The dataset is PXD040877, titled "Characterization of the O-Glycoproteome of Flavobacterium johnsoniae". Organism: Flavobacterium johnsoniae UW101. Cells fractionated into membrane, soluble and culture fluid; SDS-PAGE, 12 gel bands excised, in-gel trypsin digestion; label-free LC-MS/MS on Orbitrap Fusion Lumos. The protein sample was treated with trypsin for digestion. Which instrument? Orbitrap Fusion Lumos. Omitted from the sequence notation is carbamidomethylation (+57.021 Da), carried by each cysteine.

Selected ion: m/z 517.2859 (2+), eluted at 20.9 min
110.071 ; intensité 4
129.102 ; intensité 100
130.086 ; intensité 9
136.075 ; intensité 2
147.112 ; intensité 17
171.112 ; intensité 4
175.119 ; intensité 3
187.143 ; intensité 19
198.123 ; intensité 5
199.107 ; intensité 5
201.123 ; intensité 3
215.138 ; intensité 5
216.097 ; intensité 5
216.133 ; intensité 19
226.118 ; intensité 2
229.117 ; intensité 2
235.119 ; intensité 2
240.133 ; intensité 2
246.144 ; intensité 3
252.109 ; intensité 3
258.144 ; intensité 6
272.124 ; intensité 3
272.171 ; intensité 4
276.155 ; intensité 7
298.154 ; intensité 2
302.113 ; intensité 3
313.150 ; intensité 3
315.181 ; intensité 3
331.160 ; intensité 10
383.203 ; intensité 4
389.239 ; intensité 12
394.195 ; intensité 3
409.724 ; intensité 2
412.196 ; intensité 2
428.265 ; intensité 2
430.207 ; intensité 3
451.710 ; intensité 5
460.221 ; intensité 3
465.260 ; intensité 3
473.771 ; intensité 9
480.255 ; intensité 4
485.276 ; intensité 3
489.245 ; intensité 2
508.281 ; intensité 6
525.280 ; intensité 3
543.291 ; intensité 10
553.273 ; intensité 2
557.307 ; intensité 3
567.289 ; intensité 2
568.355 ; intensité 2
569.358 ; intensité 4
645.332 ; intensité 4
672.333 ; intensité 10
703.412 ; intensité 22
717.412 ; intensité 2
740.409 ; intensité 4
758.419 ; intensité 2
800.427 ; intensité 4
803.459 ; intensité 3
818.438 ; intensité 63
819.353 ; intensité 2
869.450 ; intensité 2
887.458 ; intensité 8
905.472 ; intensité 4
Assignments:
y1 +K	147.112
y2 +E	276.155
y3 +L	389.239
y5 +WK	703.412
y6 +D	818.438
y6(2+)	409.724
y7(2+) +K	473.771
b2 +SK	216.133
b3 +D	331.160
b5 +WK	645.332
b6 +L	758.419
b7 +E	887.458
y1-H2O	129.102
y1-NH3	130.086
y2-H2O	258.144
y6-H2O	800.427
y7-NH3(2+)	465.260
b2-H2O	198.123
b2-NH3	199.107
b3-H2O	313.150
b6-H2O	740.409
b7-H2O	869.450
precursor-H2O(2+)	508.281
internal-DW	302.113
internal-WK	315.181
internal-WKL	428.265
internal-KDW	430.207
internal-DWKL	543.291
internal-WKLE	557.307
Candidate peptides:
#1 SKDWKLEK | 99%
Theoretical neutral mass: 1032.5604 Da; Mass error: -3.0 ppm; Explained intensity: 73%; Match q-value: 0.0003; Observed mass: 1032.557 Da